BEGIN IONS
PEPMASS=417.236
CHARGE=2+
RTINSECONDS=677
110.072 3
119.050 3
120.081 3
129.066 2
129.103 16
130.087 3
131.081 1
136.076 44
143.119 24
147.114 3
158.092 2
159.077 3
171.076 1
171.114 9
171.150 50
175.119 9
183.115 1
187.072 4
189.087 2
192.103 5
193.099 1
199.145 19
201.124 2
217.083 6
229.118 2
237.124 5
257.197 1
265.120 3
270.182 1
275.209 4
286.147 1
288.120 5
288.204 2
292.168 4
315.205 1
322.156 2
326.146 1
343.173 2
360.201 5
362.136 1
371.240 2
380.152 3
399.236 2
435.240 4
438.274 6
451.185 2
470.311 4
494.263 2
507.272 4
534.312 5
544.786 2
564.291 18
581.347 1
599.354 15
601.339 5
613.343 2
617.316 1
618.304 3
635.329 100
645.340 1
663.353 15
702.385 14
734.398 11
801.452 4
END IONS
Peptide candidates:
1. VVAGFGQR (prob. 99%)
Molecular formula: C37H60N12O10; Calculated mass: 832.4555 Da; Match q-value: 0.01; Species: Acididesulfobacillus acetoxydans; Neutral mass: 832.457 Da
Annotation:
175.12: y1
360.20: y3
507.27: y4
564.29: y5
635.33: y6
734.40: y7
199.15: b2
270.18: b3
158.09: y1-NH3
343.17: y3-NH3
618.30: y6-NH3
171.15: a2
129.07: int(AG)
143.12: int(VA-CO)
171.11: int(VA)
120.08: immonium F
Probably co-isolated: YTDAVTYYKK (3+), giving y1 147.11, b2 265.12, y2 275.21, y3 438.27, b4 451.19, y4 601.34, y5 702.39, y6 801.45

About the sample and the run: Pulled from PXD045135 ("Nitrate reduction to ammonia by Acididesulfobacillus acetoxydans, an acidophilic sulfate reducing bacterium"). Organism: Acididesulfobacillus acetoxydans. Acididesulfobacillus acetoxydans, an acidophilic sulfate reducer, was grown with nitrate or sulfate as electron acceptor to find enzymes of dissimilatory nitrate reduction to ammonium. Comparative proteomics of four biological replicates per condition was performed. Recorded for this sample: strain: DSM 29876; material: cells; medium: anoxic basal medium with glycerol and yeast extract; time: mid-exponential phase; treatment: nitrate as electron acceptor (20 mM nitrate). Proteins were subjected to digestion with trypsin. Acquisition: HCD on Orbitrap Exploris 480.